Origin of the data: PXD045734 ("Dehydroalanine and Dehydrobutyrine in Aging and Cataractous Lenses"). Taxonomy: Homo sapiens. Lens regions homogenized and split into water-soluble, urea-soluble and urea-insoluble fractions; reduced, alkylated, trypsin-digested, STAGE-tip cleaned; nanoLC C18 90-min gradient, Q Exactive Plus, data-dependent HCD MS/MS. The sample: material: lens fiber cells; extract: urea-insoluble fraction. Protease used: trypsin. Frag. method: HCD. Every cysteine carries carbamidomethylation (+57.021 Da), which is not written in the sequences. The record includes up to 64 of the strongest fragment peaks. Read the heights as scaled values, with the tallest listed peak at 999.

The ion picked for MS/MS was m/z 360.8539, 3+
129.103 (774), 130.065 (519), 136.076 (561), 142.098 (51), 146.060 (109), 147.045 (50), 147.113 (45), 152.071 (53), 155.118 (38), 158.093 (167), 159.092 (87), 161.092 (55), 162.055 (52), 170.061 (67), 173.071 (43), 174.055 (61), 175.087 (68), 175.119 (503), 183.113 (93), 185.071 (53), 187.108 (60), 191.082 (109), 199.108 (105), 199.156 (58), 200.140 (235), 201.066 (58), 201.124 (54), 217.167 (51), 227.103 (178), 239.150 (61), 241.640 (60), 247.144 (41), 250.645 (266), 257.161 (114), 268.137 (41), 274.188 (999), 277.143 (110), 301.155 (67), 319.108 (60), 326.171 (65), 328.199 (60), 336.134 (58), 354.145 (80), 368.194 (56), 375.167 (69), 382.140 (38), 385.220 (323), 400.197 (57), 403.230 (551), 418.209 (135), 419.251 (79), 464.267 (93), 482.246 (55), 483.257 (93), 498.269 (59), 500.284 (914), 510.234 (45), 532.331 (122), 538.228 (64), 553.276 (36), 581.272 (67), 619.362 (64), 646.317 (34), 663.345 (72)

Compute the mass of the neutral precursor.
Neutral mass = 3 × (m/z − 1.00728) = 1079.540 Da.

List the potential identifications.
AKW(diox)YPEVR
ID confidence: very likely

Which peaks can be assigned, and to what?
274.188: y2 | 500.284: y4 | 136.076: imm Y | 403.230: y3 | 175.119: y1 | 385.220: y3-H2O | 250.645: y4²⁺ | 200.140: b2 | 227.103: internal-PE | 158.093: y1-NH3 | 418.209: b3 | 257.161: y2-NH3 | 199.108: internal-PE-CO | 183.113: b2-NH3 | 483.257: y4-NH3 | 159.092: imm W | 354.145: internal-W(diox)Y-CO | 663.345: y5 | 581.272: b4 | 326.171: internal-PEV | 241.640: y4-H2O²⁺ | 400.197: b3-H2O | 510.234: internal-KW(diox)Y | 382.140: internal-W(diox)Y | 553.276: a4 | 646.317: y5-NH3